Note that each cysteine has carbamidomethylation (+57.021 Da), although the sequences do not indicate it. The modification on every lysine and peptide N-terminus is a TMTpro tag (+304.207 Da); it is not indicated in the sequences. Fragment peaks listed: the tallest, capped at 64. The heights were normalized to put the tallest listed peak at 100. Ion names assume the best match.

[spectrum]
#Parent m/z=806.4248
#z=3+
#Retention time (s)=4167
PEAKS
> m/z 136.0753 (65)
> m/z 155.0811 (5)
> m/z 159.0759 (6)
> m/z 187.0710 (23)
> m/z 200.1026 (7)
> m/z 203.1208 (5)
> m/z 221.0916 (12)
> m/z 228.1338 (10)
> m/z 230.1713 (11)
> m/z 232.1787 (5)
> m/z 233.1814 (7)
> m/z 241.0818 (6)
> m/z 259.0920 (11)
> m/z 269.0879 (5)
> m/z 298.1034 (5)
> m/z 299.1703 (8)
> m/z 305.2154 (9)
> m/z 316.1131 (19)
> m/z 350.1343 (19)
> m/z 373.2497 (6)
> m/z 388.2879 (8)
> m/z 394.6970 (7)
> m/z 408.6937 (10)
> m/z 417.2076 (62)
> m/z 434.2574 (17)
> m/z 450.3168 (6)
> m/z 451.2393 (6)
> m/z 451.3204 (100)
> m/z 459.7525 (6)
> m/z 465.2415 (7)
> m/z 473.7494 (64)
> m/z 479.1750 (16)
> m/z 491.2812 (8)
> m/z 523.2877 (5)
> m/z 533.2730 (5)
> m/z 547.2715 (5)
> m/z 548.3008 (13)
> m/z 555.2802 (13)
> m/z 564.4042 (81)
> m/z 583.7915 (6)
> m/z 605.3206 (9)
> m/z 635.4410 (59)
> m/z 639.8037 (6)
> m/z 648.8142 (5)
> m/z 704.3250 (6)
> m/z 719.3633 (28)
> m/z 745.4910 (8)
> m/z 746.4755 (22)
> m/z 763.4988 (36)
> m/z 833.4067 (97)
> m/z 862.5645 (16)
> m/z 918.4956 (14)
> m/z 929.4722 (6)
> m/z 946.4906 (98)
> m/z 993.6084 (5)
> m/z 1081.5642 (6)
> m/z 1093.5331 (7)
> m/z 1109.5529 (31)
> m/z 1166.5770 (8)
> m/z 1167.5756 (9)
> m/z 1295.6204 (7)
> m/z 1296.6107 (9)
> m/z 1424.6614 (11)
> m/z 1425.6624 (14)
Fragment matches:
* 451.3204 = y(1)
* 564.4042 = y(2)
* 635.4410 = y(3)
* 763.4988 = y(4)
* 862.5645 = y(5)
* 993.6084 = y(6)
* 434.2574 = b(1)
* 491.2812 = b(2)
* 548.3008 = b(3)
* 605.3206 = b(4)
* 719.3633 = b(5)
* 833.4067 = b(6)
* 946.4906 = b(7)
* 1109.5529 = b(8)
* 1166.5770 = b(9)
* 1295.6204 = b(10)
* 1424.6614 = b(11)
* 745.4910 = y(4)-H2O
* 746.4755 = y(4)-NH3
* 929.4722 = b(7)-NH3
* 918.4956 = a(7)
* 1081.5642 = a(8)
* 159.0759 = GE-CO internal
* 187.0710 = GE internal
* 200.1026 = QA internal
* 221.0916 = YG internal
* 228.1338 = NL internal
* 241.0818 = EE-H2O internal
* 259.0920 = EE internal
* 298.1034 = GEE-H2O internal
* 299.1703 = VQA internal
* 316.1131 = GEE internal
* 350.1343 = YGE internal
* 479.1750 = YGEE internal
* 136.0753 = imm Y
* 305.2154 = intact tag
* 1167.5756 = b(9) isotope
* 1425.6624 = b(11) isotope
Shortlist:
- EGGGNNLYGEEMVQALK | 99%
Explained intensity: 76%
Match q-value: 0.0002
Taxon: Homo sapiens
Residues whose order the peaks leave open: none

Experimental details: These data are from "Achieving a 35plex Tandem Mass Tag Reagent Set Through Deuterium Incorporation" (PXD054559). The sample was sourced from Homo sapiens. Conditions of this sample: material: cells. Protease: trypsin. Fragmentation | HCD.